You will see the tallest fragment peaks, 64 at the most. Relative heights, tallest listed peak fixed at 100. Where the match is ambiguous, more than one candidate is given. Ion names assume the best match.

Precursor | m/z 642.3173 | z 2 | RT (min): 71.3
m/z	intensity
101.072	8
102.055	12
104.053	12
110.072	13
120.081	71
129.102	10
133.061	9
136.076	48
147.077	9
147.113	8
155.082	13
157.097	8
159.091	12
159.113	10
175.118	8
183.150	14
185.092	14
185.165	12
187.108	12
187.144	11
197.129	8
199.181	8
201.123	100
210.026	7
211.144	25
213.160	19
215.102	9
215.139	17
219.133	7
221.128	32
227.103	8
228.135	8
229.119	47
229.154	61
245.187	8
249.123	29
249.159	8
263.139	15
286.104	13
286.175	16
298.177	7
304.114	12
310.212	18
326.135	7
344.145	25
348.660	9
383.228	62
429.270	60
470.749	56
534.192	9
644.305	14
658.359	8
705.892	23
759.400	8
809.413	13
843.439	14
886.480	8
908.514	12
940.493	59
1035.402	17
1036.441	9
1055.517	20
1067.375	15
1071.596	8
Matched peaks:
m/z 245.187: y2
m/z 843.439: y7
m/z 940.493: y8
m/z 470.749: y8++
m/z 1055.517: y9
m/z 229.119: b2
m/z 344.145: b3
m/z 326.135: b3-H2O
m/z 201.123: a2
m/z 298.177: internal-PSL
m/z 110.072: imm(H)
What it could be: {"DLDPSLC(cam)THLI": "60%"}
Observed mass: 1282.620 Da

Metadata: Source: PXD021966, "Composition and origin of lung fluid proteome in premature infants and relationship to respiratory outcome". The sample material stems from Homo sapiens. Sample details: material: tracheal aspirate; clinical group: intubated premature infant with lung injury. Cleavage enzyme: trypsin. Note that the data were acquired on Q Exactive with HCD fragmentation.